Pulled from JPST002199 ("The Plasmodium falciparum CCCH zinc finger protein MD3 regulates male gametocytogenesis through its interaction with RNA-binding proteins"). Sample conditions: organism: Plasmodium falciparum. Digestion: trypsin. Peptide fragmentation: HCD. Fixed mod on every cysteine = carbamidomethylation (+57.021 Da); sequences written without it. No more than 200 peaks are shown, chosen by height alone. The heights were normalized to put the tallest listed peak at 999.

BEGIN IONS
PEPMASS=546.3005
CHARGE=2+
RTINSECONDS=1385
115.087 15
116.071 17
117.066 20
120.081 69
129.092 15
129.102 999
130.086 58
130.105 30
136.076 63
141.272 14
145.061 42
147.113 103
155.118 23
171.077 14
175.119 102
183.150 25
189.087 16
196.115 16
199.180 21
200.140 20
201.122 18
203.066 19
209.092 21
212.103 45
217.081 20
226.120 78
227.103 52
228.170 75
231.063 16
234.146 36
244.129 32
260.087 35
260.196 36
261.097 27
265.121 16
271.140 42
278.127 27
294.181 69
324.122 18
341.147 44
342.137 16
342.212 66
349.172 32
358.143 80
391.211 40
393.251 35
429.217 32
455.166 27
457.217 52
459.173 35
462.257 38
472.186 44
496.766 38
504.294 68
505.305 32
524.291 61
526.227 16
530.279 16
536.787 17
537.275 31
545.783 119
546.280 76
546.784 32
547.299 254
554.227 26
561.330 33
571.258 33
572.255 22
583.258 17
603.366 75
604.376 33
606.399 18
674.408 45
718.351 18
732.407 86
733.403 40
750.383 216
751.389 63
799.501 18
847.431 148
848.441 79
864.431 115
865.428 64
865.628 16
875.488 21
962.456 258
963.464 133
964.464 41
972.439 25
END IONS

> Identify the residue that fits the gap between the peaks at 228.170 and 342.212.
Observed 114.042, residue mass 114.043, matched to asparagine (N).

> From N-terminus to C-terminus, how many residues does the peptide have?
The peptide is 9 residues long.

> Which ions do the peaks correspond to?
imm(F) 120.081
y1-18 129.102
y1-17 130.086
y1-18 13C 130.105
y1 147.113
b2 228.170
y2 294.181
internal NPE 341.147
b3 342.212
internal PEM 358.143
y3 393.251
internal NPEM 472.186
y8^2+ 496.766
y4 524.291
y6 750.383
y6 13C 751.389
y7 864.431
y7 13C 865.428

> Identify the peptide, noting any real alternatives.
1. VKNPEMVFK	99%

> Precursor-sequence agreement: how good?
Referenced to the computed m/z of 546.2995, the error is +1.8 ppm.

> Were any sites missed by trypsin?
Yes, 1: after K2.

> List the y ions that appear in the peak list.
y1, y2, y3, y4, y6, y7 and y8.